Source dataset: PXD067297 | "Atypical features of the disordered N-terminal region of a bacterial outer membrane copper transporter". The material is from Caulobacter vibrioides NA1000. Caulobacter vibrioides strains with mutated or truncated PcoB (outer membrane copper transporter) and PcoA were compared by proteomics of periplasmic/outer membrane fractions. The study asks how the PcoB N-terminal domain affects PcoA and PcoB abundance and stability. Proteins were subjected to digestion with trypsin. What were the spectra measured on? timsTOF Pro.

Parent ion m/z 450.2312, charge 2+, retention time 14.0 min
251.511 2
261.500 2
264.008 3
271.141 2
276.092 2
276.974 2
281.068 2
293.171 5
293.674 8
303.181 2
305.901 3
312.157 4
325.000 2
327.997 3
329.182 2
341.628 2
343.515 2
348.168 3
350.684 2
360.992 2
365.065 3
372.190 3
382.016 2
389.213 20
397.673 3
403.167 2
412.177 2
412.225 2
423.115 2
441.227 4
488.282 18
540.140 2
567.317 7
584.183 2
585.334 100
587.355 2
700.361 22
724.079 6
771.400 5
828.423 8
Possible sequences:
1. AGADPVVDR | 0.99
Error: -3.3 ppm
Cleavages seen: 6 of 8
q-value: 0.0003
Source protein: Flagellum-specific ATP synthase (fliI, B8H363)
Species: Caulobacter vibrioides
Fragment annotation:
251.511 2 ?
261.500 2 ?
264.008 3 ?
271.141 2 ?
276.092 2 ?
276.974 2 ?
281.068 2 ?
293.171 5 y5++
293.674 8 ?
303.181 2 ?
305.901 3 ?
312.157 4 int(DPV)
325.000 2 ?
327.997 3 ?
329.182 2 ?
341.628 2 ?
343.515 2 ?
348.168 3 ?
350.684 2 y6++
360.992 2 ?
365.065 3 ?
372.190 3 y3-NH3
382.016 2 ?
389.213 20 y3
397.673 3 ?
403.167 2 ?
412.177 2 ?
412.225 2 ?
423.115 2 ?
441.227 4 prec-H2O++
488.282 18 y4
540.140 2 ?
567.317 7 ?
584.183 2 ?
585.334 100 y5
587.355 2 ?
700.361 22 y6
724.079 6 ?
771.400 5 y7
828.423 8 y8